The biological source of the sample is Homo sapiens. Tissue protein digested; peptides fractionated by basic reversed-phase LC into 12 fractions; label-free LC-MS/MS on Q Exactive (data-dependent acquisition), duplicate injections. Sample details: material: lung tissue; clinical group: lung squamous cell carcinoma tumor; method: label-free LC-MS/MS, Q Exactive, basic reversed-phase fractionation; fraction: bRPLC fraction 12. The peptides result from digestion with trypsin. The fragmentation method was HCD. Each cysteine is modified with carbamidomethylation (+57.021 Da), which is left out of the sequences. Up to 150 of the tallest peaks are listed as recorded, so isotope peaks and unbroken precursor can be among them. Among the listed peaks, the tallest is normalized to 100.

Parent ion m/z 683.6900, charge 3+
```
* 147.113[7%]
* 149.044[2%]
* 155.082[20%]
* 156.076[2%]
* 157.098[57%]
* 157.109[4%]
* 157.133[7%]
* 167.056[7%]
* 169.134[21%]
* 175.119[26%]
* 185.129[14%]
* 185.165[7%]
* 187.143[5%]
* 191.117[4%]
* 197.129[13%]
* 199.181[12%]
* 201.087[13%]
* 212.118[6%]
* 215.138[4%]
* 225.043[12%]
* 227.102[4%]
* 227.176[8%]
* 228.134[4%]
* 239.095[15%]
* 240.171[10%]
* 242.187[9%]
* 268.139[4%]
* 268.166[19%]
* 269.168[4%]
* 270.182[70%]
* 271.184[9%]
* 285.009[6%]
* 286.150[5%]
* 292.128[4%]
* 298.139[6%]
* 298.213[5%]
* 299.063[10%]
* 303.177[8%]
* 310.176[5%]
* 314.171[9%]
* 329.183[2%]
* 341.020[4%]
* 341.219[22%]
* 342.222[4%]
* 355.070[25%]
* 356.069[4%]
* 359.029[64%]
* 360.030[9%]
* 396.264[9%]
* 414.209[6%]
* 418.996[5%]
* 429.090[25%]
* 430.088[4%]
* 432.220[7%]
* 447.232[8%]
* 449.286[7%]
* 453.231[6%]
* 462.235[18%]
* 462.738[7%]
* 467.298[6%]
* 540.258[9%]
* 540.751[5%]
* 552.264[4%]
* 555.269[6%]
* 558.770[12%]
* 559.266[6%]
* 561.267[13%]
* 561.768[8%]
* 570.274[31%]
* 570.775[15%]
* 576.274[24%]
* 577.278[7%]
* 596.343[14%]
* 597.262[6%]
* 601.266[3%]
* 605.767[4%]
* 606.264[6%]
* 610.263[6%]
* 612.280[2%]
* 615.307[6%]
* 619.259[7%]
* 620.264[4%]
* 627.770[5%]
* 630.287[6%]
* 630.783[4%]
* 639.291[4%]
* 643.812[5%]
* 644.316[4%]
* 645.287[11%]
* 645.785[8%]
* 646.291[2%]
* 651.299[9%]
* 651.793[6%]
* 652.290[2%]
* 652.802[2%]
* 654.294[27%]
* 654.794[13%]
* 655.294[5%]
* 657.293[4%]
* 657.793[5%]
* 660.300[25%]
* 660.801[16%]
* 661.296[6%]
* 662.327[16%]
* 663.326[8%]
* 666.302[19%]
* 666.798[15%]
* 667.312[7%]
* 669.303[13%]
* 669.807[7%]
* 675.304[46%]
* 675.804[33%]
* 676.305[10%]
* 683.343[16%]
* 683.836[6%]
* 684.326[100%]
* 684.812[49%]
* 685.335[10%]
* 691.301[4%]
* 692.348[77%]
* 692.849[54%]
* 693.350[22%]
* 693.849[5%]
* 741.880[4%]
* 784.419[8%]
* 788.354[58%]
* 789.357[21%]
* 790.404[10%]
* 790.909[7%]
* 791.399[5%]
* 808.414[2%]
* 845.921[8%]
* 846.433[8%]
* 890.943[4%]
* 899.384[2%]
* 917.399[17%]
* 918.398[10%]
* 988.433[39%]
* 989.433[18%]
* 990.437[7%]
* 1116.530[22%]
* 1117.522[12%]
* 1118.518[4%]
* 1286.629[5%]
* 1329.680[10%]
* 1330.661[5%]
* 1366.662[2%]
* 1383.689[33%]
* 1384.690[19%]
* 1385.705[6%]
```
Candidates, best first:
#1 [+43.0058]-LLAEPVPGIKAEPDESNAR (secure, 99%)
Modified residues: carbamylation on the N-terminus
Molecular formula: C88H145N25O31
Calculated monoisotopic mass: 2048.0538 Da
Share of listed intensity explained: 41%
Measured neutral mass: 2048.048 Da
Residues the ladder does not order: S16-A18
Annotated peaks: 157.098 b1, 157.109 y1-H2O, 175.119 y1, 242.187 a2, 268.166 int(PGI), 269.168 int(PGI) M+1, 270.182 b2, 271.184 b2 M+1, 298.139 int(AEP), 314.171 int(LAE), 329.183 int(KAE), 341.219 b3, 342.222 b3 M+1, 396.264 int(PGIK), 447.232 y4, 467.298 int(PGIKA), 558.770 y10^2, 559.266 y10^2 M+1, 576.274 y5, 577.278 y5 M+1, 596.343 int(PGIKAE), 615.307 y11^2, 691.301 y6, 692.348 y13^2, 692.849 y13^2 M+1, 693.350 y13^2 M+2, 693.849 y13^2 M+3, 741.880 y14^2, 788.354 y7, 789.357 y7 M+1, 790.404 y15^2, 790.909 y15^2 M+1, 845.921 y16-H2O^2, 899.384 y8-H2O, 917.399 y8, 918.398 y8 M+1, 988.433 y9, 989.433 y9 M+1, 990.437 y9 M+2, 1116.530 y10, 1286.629 y12, 1366.662 y13-NH3, 1383.689 y13, 1384.690 y13 M+1, 1385.705 y13 M+2